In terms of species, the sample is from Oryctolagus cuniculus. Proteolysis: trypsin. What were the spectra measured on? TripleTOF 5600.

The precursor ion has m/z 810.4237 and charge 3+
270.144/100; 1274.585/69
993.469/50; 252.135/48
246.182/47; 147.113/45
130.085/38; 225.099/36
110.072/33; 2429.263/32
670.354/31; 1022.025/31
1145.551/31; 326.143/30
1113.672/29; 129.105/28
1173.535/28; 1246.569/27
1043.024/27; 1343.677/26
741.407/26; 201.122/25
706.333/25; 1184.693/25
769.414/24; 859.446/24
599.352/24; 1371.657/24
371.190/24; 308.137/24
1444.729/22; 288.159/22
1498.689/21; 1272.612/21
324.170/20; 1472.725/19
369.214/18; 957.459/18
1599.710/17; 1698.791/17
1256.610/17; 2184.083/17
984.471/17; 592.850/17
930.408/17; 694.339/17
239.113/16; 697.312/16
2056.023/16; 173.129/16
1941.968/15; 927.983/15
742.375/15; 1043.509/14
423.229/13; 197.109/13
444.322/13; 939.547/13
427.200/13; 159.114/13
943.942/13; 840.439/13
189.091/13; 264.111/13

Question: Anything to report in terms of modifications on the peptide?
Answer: No modification to report.

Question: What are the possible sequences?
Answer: VSTVTSHTSESEAPSRVTEVVVK
Confidence: confident, 99%
Other contenders: none

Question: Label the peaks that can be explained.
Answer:
110.072	imm(H)
130.085	y1-NH3
147.113	y1
159.114	a2
173.129	y3++
246.182	y2
270.144	b3-H2O
288.159	b3
369.214	b4-H2O
444.322	y4
592.850	y11++
670.354	int. PSRVTE
694.339	b7-H2O
859.446	y16++
927.983	y17++
984.471	b19-H2O++
993.469	b19++
1022.025	y19++
1043.024	b20++
1113.672	y10
1184.693	y11
1941.968	y18
2184.083	b21
2429.263	parent

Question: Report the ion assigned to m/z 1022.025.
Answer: The peak at m/z 1022.025 belongs to y19++, i.e. the last 19 residues (TSHTSESEAPSRVTEVVVK), charge 2+.

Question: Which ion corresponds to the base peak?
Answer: The peak at m/z 270.144 is the ion b3-H2O, which here means the first 3 residues (VST), charge 1+ after loss of water.

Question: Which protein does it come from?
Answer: Clusterin (CLU, Q9XSC5), residues 384 to 406.